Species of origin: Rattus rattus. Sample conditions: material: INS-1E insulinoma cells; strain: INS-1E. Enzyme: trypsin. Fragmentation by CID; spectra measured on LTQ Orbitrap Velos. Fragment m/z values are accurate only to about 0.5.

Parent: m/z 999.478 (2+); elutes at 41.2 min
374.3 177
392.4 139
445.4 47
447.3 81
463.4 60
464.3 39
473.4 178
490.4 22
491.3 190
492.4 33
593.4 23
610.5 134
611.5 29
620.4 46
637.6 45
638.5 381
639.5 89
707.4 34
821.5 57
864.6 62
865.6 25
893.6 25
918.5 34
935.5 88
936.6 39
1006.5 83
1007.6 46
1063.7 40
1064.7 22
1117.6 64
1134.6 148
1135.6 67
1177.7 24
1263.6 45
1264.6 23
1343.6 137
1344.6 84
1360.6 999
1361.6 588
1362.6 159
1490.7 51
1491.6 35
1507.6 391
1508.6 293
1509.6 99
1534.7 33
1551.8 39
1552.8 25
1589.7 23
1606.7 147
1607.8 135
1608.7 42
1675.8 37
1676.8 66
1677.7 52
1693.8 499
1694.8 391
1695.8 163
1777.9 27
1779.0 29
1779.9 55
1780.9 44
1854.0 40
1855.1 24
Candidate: (+304.21)-SVFPEQANNNEW(+31.99)AR
Reliability: fairly confident
Other candidates: none
Modified residues: an iTRAQ 8-plex tag on the N-terminus and dioxidation on W12
Molecular formula: C79[13C]7H128N25[15N]O29
Calculated monoisotopic mass: 1996.9546 Da
Share of listed intensity explained: 70%
Bond coverage: 10 of 13
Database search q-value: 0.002
From protein: 26S proteasome non-ATPase regulatory subunit 3 (Psmd3, A6HIT6)
Neutral mass: 1996.941 Da
Residues whose order the peaks leave open: W12-R14
Peak annotations:
ion	m/z
b1	392.4
y3-NH3	447.3
a2	463.4
y3	464.3
b2-H2O	473.4
b2	491.3
b2 13C	492.4
y4	593.4
a3	610.5
b3-H2O	620.4
b3	638.5
b3 13C	639.5
y6	821.5
b5	864.6
b5 13C	865.6
y7-NH3	918.5
y7	935.5
y7 13C	936.6
y8	1006.5
y8 13C	1007.6
b7	1063.7
b7 13C	1064.7
y9-NH3	1117.6
y9	1134.6
y9 13C	1135.6
b8	1177.7
y10	1263.6
y10 13C	1264.6
y11-NH3	1343.6
y11-NH3 13C	1344.6
y11	1360.6
y11 13C	1361.6
y12-NH3	1490.7
y12-NH3 13C	1491.6
y12	1507.6
y12 13C	1508.6
b11	1534.7
y13-NH3	1589.7
y13	1606.7
y13 13C	1607.8